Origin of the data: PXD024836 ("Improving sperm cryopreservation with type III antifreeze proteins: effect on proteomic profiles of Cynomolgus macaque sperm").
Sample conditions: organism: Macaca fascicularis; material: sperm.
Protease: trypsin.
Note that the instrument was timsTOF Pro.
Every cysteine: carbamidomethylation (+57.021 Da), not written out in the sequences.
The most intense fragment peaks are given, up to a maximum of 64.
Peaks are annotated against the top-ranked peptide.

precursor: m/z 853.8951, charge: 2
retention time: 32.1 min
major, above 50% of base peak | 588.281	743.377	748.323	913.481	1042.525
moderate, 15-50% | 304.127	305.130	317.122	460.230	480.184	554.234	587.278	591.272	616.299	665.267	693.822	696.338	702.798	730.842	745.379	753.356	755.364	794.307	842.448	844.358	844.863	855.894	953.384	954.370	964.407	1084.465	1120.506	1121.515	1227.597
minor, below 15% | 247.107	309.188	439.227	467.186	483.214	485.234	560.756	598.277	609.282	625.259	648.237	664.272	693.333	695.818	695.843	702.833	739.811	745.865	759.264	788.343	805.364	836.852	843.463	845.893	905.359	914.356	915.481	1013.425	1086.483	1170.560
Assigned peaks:
* 247.107 = y2
* 304.127 = y3
* 317.122 = b3
* 480.184 = b4
* 560.756 = b10²⁺
* 587.278 = y6
* 609.282 = b11²⁺
* 648.237 = b6-NH3
* 665.267 = b6
* 693.333 = b13-H2O²⁺
* 693.822 = b13-NH3²⁺
* 695.843 = y13²⁺
* 730.842 = b14²⁺
* 743.377 = y7
* 794.307 = b7
* 842.448 = y8
* 913.481 = y9
* 964.407 = b9
* 1042.525 = y10
* 1120.506 = b10
* 1121.515 = b10 isotope
* 1227.597 = y12
Candidate: GCVYGQEAVRPSVGPM - 99%
Formula: C72H115N21O23S2 | Explained intensity: 46%